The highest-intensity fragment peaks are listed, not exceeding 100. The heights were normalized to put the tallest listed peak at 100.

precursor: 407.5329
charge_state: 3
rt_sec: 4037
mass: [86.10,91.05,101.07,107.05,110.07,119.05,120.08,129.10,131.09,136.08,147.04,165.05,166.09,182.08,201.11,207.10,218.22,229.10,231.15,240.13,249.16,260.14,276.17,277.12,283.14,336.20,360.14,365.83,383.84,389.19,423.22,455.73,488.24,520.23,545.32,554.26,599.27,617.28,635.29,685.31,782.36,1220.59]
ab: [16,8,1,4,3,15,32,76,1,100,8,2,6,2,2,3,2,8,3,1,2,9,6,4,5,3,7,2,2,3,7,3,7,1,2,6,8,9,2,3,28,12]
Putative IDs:
1) YFKPMMKEF (prob. 99%)
Elemental formula: C59H85N11O13S2; Theoretical neutral mass: 1219.5770 Da; Error: -0.1 ppm; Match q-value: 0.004; Precursor neutral mass: 1219.577 Da; Residues the ladder does not order: Y1-F2, K7-E8
Peak assignments:
y1 166.09
y3 423.22
y4 554.26
y5 685.31
y6 782.36
y7++ 455.73
y2-H2O 277.12
a2 283.14
internal-PM-CO 201.11
internal-PM 229.10
internal-MK 260.14
internal-FK 276.17
internal-PMM 360.14
internal-MKE 389.19
internal-KPMM 488.24
internal-MMKE 520.23
internal-PMMKE 617.28
immonium F 120.08
immonium Y 136.08

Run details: Species: Homo sapiens. There was no protease digestion in this experiment. Instrument | orbitrap.